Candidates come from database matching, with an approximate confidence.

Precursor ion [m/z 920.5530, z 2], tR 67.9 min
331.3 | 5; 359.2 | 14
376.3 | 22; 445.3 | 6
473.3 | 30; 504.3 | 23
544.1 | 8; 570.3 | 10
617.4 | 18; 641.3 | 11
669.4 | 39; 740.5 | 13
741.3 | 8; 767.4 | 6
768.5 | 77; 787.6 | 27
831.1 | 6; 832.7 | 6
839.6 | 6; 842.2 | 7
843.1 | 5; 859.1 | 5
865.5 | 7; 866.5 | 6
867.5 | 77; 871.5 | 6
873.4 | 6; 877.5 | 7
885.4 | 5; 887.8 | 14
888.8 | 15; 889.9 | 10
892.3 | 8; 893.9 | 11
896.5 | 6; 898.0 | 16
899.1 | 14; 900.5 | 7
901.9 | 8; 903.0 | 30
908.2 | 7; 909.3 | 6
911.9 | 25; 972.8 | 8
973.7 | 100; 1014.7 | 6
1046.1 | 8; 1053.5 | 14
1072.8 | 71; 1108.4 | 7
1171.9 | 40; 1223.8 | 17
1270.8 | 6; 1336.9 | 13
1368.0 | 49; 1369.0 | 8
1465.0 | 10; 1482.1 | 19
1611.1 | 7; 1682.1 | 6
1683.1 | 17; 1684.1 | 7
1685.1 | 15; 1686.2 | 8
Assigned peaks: 376.3 y1 +K[TMT6plex], 504.3 y2 +Q, 617.4 y3 +I, 787.6 y4 +K[Acetyl], 973.7 y6 +GE, 1072.8 y7 +V, 1171.9 y8 +V, 1270.8 y9 +V, 1368.0 y10 +P, 1482.1 y11 +N, 359.2 b1 +[TMT6plex]-E, 473.3 b2 +N, 570.3 b3 +P, 669.4 b4 +V, 768.5 b5 +V, 867.5 b6 +V, 1053.5 b8 +GE, 1223.8 b9 +K[Acetyl], 1336.9 b10 +I, 331.3 a1, 445.3 a2, 641.3 a4, 740.5 a5, 839.6 a6, 896.5 a7, 1465.0 b11 or y11-17, 911.9 prec-18^2, 1369.0 y10 M+1
Best match: [TMT6plex]-ENPVVVGEK[Acetyl]IQK[TMT6plex] (0.99)
Molecular formula: C77[13C]8H144N18[15N]2O24; Theoretical neutral mass: 1839.0871 Da; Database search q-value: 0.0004; Protein match: AN1-type zinc finger protein 6 (ZFAND6, Q6FIF0)

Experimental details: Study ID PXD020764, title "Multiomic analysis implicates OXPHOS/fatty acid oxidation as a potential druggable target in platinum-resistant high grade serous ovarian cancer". Species sampled: Homo sapiens. Conditions of this sample: material: cells; health: high grade serous ovarian cancer; extract: acetyl-lysine peptide enrichment (acetylome); multiplexed conditions: cell line pairs (platinum-sensitive and resistant), carboplatin 8 h, 24 h or vehicle, plus bridge channel. Protease: trypsin. Acquired on Orbitrap Fusion with CID. The fragment scans are low resolution (about ±0.5 m/z).